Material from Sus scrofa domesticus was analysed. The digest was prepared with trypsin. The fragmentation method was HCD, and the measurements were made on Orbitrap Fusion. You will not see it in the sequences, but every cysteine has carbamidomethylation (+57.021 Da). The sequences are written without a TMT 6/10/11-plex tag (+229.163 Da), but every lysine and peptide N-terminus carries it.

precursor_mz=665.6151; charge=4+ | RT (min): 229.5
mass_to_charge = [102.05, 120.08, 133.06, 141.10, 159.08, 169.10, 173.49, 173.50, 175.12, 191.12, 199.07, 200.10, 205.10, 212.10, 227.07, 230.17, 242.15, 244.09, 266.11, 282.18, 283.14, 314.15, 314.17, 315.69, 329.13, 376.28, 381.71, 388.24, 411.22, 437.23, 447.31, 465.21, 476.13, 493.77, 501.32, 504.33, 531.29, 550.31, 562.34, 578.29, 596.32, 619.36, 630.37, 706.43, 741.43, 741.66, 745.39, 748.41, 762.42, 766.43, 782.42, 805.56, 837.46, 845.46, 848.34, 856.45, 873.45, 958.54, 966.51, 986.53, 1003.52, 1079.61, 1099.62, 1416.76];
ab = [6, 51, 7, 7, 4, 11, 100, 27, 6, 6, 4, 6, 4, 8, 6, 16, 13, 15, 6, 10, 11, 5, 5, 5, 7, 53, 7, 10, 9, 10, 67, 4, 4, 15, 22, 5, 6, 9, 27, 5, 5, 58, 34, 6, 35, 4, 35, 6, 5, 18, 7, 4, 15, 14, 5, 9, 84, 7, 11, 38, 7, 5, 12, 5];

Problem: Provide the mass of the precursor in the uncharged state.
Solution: A neutral mass of 2658.431 Da follows from (m/z − 1.00728) × 4.

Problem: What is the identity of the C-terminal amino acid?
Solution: The residue is lysine (K).

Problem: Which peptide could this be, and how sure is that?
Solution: GTLEDQIIQANPALEAFGN(deam)AK, probability 99%

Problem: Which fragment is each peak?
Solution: imm E at 102.05 | imm F at 120.08 | int PA-CO at 141.10 | int PA at 169.10 | int QA at 200.10 | int FG at 205.10 | int NP at 212.10 | cleaved tag at 230.17 | int QI at 242.15 | int DQ at 244.09 | int PAL at 282.18 | int ANP at 283.14 | int QAN at 314.15 | int ALE at 314.17 | y1 at 376.28 | b2 at 388.24 | int PALE at 411.22 | y2 at 447.31 | b3 at 501.32 | y8-H2O 2+ at 531.29 | y3 at 562.34 | y4 at 619.36 | b4 at 630.37 | b5 at 745.39 | y5 at 766.43 | y6 at 837.46 | a6 at 845.46 | b6 at 873.45 | a7 at 958.54 | y7 at 966.51 | b7 at 986.53 | b8 at 1099.62

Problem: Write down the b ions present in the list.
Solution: b2, b3, b4, b5, b6, b7 and b8.